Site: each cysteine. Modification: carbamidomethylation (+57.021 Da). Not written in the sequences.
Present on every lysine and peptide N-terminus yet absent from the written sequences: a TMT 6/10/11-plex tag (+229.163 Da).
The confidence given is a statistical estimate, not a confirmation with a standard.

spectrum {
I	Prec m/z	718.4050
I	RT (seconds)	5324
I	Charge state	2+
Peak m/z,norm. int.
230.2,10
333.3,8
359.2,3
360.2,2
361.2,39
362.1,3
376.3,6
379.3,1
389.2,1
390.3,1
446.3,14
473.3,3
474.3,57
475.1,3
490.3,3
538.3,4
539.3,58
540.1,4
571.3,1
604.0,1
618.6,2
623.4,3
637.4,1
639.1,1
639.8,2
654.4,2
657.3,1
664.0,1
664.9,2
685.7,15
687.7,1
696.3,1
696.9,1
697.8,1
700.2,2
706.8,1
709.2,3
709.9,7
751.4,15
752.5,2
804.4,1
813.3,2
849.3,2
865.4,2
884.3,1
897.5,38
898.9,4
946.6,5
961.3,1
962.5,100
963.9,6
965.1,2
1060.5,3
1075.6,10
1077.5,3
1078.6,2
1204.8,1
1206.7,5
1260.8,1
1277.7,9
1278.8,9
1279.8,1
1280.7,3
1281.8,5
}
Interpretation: MIPNPN(deam)YK
Probability correct: 99%
Modifications: deamidation on N6
Chemical formula: C60[13C]8H108N12[15N]2O17S
Error: +0.5 ppm
Protein: Calnexin 1 (PAPYR_8154, A0ABQ8UFE8)
Protein positions: 318-325
Order taken from the database: none
Explained peaks: y1 = 376.3; y2 = 539.3; y3 = 654.4; y4 = 751.4; y5 = 865.4; y6 = 962.5; y7 = 1075.6; y7++ = 538.3; b1 = 361.2; b2 = 474.3; b6 = 897.5; b7 = 1060.5; y1-NH3 = 359.2; a1 = 333.3; a2 = 446.3; b1 iso1 = 362.1; b2 iso1 = 475.1; y2 iso1 = 540.1; y4 iso1 = 752.5

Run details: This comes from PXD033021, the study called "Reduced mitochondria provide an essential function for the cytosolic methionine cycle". Sample species: Paratrimastix pyriformis. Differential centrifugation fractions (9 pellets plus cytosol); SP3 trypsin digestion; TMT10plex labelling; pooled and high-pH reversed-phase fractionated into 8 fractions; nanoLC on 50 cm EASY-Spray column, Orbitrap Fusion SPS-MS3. Sample conditions: material: cells; tmt channels: differential centrifugation subcellular fractions (LOPIT). The protease used was trypsin. MS instrument: Orbitrap Fusion | fragmentation: CID. Low-resolution MS/MS; allow 0.5 m/z on fragment masses.